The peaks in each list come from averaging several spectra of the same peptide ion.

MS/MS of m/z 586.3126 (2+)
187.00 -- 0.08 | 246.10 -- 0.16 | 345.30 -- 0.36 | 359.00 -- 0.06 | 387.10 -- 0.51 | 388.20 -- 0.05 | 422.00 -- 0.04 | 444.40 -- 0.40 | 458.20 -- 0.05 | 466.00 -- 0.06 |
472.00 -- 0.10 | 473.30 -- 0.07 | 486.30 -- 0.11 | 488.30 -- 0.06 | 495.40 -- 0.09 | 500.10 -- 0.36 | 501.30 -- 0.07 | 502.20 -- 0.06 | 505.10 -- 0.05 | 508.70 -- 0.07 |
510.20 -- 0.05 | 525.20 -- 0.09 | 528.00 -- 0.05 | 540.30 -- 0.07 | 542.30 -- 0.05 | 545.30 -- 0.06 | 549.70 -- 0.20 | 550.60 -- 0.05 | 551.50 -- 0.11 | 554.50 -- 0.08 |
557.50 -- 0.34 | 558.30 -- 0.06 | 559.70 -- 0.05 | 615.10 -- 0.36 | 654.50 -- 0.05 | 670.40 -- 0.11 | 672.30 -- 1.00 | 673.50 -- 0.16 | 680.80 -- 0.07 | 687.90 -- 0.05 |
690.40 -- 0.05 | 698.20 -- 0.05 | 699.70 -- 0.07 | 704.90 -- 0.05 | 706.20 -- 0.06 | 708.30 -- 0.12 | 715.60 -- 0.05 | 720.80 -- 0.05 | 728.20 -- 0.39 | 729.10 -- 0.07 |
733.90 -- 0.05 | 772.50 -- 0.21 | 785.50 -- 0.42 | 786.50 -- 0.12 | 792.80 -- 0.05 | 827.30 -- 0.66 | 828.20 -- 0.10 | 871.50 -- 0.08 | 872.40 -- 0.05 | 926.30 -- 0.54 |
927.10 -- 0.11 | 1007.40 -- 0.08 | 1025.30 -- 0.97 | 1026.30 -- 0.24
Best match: C[Pyro-carbamidomethyl]GWLDLVVVK
Assignment confidence: 99%
Share of listed intensity explained: 72%
Bond coverage: 8 of 9
Protein match: Adenylosuccinate synthetase (ade2, Q02787)
Order not shown by the fragments: C1-G2
Matched peaks:
187.00 -- 0.08 <?> | 246.10 -- 0.16 <y2> | 345.30 -- 0.36 <y3> | 359.00 -- 0.06 <a3> | 387.10 -- 0.51 <b3> | 388.20 -- 0.05 <b3 M+1> | 422.00 -- 0.04 <?> | 444.40 -- 0.40 <y4> | 458.20 -- 0.05 <?> | 466.00 -- 0.06 <?> |
472.00 -- 0.10 <a4> | 473.30 -- 0.07 <?> | 486.30 -- 0.11 <y8^2> | 488.30 -- 0.06 <?> | 495.40 -- 0.09 <?> | 500.10 -- 0.36 <b4> | 501.30 -- 0.07 <b4 M+1> | 502.20 -- 0.06 <?> | 505.10 -- 0.05 <?> | 508.70 -- 0.07 <?> |
510.20 -- 0.05 <?> | 525.20 -- 0.09 <?> | 528.00 -- 0.05 <?> | 540.30 -- 0.07 <y5-17> | 542.30 -- 0.05 <?> | 545.30 -- 0.06 <?> | 549.70 -- 0.20 <?> | 550.60 -- 0.05 <?> | 551.50 -- 0.11 <?> | 554.50 -- 0.08 <?> |
557.50 -- 0.34 <y5> | 558.30 -- 0.06 <?> | 559.70 -- 0.05 <?> | 615.10 -- 0.36 <b5> | 654.50 -- 0.05 <?> | 670.40 -- 0.11 <?> | 672.30 -- 1.00 <y6> | 673.50 -- 0.16 <?> | 680.80 -- 0.07 <?> | 687.90 -- 0.05 <?> |
690.40 -- 0.05 <?> | 698.20 -- 0.05 <?> | 699.70 -- 0.07 <?> | 704.90 -- 0.05 <?> | 706.20 -- 0.06 <?> | 708.30 -- 0.12 <?> | 715.60 -- 0.05 <?> | 720.80 -- 0.05 <?> | 728.20 -- 0.39 <b6> | 729.10 -- 0.07 <b6 M+1> |
733.90 -- 0.05 <?> | 772.50 -- 0.21 <?> | 785.50 -- 0.42 <y7> | 786.50 -- 0.12 <y7 M+1> | 792.80 -- 0.05 <?> | 827.30 -- 0.66 <b7> | 828.20 -- 0.10 <b7 M+1> | 871.50 -- 0.08 <?> | 872.40 -- 0.05 <?> | 926.30 -- 0.54 <b8> |
927.10 -- 0.11 <?> | 1007.40 -- 0.08 <b9-18> | 1025.30 -- 0.97 <b9> | 1026.30 -- 0.24 <b9 M+1>

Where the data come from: Sample species: Schizosaccharomyces pombe. The data were collected using CID fragmentation. Fragments were measured at unit resolution, so match them within 0.5 m/z.